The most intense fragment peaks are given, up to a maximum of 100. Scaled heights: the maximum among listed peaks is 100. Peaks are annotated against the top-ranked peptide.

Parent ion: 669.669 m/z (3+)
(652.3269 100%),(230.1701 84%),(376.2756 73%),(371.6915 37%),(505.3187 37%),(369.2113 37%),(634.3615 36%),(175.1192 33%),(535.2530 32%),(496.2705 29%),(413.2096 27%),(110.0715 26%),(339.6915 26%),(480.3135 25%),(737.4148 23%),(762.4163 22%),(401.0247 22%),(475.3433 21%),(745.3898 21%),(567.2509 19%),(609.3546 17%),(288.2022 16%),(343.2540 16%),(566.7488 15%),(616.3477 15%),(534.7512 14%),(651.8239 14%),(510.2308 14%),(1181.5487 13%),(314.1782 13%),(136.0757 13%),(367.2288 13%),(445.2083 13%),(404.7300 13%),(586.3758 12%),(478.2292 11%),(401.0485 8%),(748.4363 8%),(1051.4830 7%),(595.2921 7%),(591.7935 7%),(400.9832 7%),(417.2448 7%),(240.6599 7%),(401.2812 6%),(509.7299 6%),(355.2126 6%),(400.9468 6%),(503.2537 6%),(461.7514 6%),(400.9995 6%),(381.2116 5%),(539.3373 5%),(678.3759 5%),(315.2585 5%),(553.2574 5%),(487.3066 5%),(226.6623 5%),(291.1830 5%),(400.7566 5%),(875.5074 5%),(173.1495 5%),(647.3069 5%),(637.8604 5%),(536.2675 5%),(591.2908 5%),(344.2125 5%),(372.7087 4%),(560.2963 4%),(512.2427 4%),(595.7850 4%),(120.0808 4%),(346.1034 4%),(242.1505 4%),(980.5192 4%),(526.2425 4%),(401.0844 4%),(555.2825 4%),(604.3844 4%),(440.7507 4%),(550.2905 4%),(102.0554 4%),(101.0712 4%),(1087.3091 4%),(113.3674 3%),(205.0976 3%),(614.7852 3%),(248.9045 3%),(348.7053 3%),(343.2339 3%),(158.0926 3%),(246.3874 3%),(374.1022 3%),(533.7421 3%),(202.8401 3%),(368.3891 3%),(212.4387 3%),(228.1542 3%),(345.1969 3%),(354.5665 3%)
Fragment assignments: 376.2756 y1 +K(+229.16); 505.3187 y2 +E; 634.3615 y3 +E; 762.4163 y4 +Q; 875.5074 y5 +L; 343.2540 b1 +(+229.16)-L; 480.3135 b2 +H; 240.6599 b2++; 314.1782 b3++ +M(+15.99); 371.6915 b4++ +D; 445.2083 b5++ +M(+15.99); 509.7299 b6++ +E; 566.7488 b7++ +N; 487.3066 y2-H2O; 616.3477 y3-H2O; 745.3898 y4-NH3; 372.7087 y4-H2O++; 678.3759 b4-CH4SO; 614.7852 b8-NH3++; 315.2585 a1; 101.0712 Q immonium; 102.0554 E immonium; 110.0715 H immonium; 230.1701 cleaved tag; 567.2509 b7++ 13C
Candidate: (+229.16)-LHM(+15.99)DM(+15.99)ENLQEEK(+229.16)
Match confidence: very high, 99%
Modifications: a TMT 6/10/11-plex tag on the N-terminus, oxidation on M3, oxidation on M5 and a TMT 6/10/11-plex tag on K12
Calculated mass: 2005.9855 Da
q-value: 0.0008
Protein match: Sarcolemmal membrane-associated protein (Slmap, P0C219)
Protein positions: 583-594
Protein's organism: Rattus norvegicus
Measured neutral mass: 2005.985 Da
Residues the ladder does not order: none

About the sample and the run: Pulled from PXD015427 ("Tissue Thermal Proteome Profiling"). Species of origin: Rattus norvegicus. Digestion of the proteins employed trypsin. Acquisition: HCD on Q Exactive.